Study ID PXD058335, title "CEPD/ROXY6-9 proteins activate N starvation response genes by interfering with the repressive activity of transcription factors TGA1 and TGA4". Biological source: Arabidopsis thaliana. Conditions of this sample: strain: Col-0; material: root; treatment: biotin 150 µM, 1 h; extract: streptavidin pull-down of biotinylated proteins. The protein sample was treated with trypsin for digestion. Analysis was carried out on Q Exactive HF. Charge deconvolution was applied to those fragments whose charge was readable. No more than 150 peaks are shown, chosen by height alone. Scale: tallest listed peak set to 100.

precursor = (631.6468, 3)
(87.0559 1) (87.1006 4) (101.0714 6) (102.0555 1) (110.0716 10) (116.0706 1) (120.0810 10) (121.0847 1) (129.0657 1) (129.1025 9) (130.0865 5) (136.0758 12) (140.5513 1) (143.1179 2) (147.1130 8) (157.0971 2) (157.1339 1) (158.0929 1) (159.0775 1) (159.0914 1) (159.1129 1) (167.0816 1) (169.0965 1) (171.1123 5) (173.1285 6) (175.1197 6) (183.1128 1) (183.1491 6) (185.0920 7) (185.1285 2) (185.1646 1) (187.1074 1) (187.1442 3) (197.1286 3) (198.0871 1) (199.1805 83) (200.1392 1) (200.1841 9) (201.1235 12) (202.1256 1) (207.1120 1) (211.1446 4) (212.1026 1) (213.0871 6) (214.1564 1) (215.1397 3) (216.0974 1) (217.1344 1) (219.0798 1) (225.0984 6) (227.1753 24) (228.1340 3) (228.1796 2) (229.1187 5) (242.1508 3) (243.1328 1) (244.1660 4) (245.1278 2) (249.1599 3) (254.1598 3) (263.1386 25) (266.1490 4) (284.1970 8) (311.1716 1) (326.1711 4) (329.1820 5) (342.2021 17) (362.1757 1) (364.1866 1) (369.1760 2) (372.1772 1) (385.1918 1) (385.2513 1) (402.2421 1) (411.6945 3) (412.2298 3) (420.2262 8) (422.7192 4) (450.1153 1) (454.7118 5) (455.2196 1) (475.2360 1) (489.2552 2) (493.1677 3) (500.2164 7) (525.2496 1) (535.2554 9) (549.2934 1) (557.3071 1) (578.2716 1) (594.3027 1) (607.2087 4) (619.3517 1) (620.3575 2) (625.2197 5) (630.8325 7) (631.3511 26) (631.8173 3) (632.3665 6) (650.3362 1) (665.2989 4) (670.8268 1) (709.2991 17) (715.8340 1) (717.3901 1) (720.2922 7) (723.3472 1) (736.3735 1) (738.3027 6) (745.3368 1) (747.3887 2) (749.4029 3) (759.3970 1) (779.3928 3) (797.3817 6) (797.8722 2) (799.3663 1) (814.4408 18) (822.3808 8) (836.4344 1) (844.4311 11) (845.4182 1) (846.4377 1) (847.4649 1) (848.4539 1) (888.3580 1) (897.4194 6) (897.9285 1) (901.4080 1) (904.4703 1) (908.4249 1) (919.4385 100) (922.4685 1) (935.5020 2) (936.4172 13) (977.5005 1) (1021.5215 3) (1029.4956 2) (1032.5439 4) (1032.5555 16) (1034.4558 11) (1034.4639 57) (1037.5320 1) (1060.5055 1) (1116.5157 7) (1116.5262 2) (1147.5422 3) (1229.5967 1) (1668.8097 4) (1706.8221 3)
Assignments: 936.4172 [b8] | 136.0758 [immonium Y] | 844.4311 [y7] | 120.0810 [immonium F] | 110.0716 [immonium H] | 175.1197 [y1] | 101.0714 [immonium Q] | 797.3817 [y13^2] | 897.4194 [y15^2] | 422.7192 [y7^2] | 254.1598 [y2-H2O] | 1706.8221 [y14] | 747.3887 [y6] | 159.1129 [a2] | 187.1074 [b2] | 908.4249 [a8] | 87.0559 [immonium N] | 158.0929 [y1-NH3] | 169.0965 [b2-H2O] | 897.9285 [y15^2 M+1] | 799.3663 [b7] | 715.8340 [y12^2] | 121.0847 [immonium F M+1] | 525.2496 [b9^2]
Interpretation: VSLYQDAHIPDNFVPR, carrying a sodium ion in place of a proton (+21.982 Da) at an undetermined site (0.40); or none of these (0.60)
Neutral mass: 1891.919 Da